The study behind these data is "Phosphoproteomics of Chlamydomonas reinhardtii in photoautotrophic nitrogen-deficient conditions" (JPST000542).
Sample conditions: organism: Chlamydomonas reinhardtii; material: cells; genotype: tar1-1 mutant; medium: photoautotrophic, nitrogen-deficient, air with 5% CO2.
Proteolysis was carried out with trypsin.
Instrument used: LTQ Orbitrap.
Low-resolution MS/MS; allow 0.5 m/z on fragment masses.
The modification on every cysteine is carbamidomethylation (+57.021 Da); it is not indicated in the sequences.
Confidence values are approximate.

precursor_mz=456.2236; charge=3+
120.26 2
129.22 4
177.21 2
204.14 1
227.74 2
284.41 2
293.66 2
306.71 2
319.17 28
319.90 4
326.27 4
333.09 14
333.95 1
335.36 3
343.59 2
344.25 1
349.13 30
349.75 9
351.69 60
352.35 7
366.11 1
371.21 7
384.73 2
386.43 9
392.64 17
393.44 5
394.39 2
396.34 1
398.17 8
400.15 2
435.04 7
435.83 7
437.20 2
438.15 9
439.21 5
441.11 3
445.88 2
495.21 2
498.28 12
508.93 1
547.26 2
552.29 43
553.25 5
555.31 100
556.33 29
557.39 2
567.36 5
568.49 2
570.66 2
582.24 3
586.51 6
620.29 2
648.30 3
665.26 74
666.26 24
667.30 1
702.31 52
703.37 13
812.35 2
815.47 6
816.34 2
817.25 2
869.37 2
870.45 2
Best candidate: KGS(ph)AQIFGFFGK 99%
Mods: phosphorylation on S3
Formula: C62H92N15O18P
Monoisotopic mass: 1365.6482 Da
Error: +0.5 ppm
Matched intensity: 70%
Cleavages seen: 4 of 11
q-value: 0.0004
Observed mass: 1365.649 Da
What each peak is: 120.26 [imm F], 227.74 [b5-H3PO4++], 326.27 [b4-H3PO4+], 333.09 [b6++ or y3-H2O+], 351.69 [y6++], 386.43 [b8-H3PO4++], 498.28 [y4+], 552.29 [b5+], 553.25 [b5+ iso1], 555.31 [y5+], 556.33 [y5+ iso1], 567.36 [b6-H3PO4+], 568.49 [b6-H3PO4+ iso1], 648.30 [b6-NH3+], 665.26 [b6+], 666.26 [b6+ iso1], 702.31 [y6+], 703.37 [y6+ iso1], 812.35 [b7+], 815.47 [y7+], 816.34 [y7+ iso1], 869.37 [b8+]